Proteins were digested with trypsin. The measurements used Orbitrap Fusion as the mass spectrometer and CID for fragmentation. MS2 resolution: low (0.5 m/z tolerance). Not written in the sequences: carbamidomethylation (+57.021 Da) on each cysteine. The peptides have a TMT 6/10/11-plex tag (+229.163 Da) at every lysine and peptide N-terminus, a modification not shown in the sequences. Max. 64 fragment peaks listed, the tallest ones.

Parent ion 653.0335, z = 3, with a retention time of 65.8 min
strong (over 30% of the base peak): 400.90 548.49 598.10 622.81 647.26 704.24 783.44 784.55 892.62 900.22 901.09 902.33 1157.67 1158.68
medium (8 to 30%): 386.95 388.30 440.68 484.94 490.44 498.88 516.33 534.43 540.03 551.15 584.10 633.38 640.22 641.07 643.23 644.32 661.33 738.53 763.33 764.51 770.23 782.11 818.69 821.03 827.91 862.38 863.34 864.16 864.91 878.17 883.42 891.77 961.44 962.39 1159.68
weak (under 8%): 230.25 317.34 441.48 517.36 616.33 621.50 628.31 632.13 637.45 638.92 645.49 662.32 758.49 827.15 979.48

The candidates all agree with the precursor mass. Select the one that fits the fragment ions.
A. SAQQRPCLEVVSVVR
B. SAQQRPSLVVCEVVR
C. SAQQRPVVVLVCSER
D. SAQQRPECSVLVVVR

SAQQRPVVVLVCSER, choice C.

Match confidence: confident, 99%
Explained peaks:
m/z 317.34: b1
m/z 388.30: b2
m/z 400.90: b5^2+
m/z 498.88: b7^2+
m/z 516.33: b3
m/z 517.36: b3 iso1
m/z 548.49: b8^2+
m/z 551.15: y4
m/z 598.10: b9^2+
m/z 616.33: a4
m/z 644.32: b4
m/z 647.26: p-H2O^3+
m/z 704.24: b11^2+
m/z 763.33: y6
m/z 821.03: y14^2+
m/z 827.91: b13^2+
m/z 862.38: y7
m/z 863.34: y7 iso1
m/z 883.42: b14-NH3^2+ or b14-H2O^2+
m/z 961.44: y8
m/z 979.48: b7-NH3
m/z 1157.67: y10
m/z 1158.68: y10 iso1